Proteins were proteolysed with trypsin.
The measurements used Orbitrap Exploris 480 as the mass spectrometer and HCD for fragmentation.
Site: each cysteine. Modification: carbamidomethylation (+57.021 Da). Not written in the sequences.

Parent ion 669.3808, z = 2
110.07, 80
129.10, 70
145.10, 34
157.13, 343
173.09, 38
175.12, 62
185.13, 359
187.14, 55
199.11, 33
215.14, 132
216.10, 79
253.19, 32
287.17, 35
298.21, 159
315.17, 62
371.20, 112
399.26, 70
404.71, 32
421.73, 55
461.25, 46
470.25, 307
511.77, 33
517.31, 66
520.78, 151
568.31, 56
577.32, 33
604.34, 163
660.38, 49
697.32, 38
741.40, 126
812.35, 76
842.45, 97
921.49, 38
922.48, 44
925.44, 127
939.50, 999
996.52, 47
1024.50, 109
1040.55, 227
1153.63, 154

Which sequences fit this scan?
AILTPTHSGLTAR
Reliability: 99%

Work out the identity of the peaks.
y1 175.12
y5 517.31
y6 604.34
y7 741.40
y7++ 371.20
y8 842.45
y8++ 421.73
y9 939.50
y9++ 470.25
y10 1040.55
y10++ 520.78
y11 1153.63
y11++ 577.32
b2 185.13
b3 298.21
b4 399.26
y9-H2O 921.49
y9-NH3 922.48
y9-H2O++ 461.25
y10-H2O++ 511.77
y11-H2O++ 568.31
a2 157.13
prec-H2O++ 660.38
int. TA-CO 145.10
int. TA 173.09
int. LT-CO 187.14
int. TP 199.11
int. LT 215.14
imm(H) 110.07

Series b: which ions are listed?
b2, b3 and b4.

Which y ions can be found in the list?
y1, y5, y6, y7, y8, y9, y10 and y11.

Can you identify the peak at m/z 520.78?
m/z 520.78 = y10++; the last 10 residues (TPTHSGLTAR), charge 2+.

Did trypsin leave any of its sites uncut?
Zero.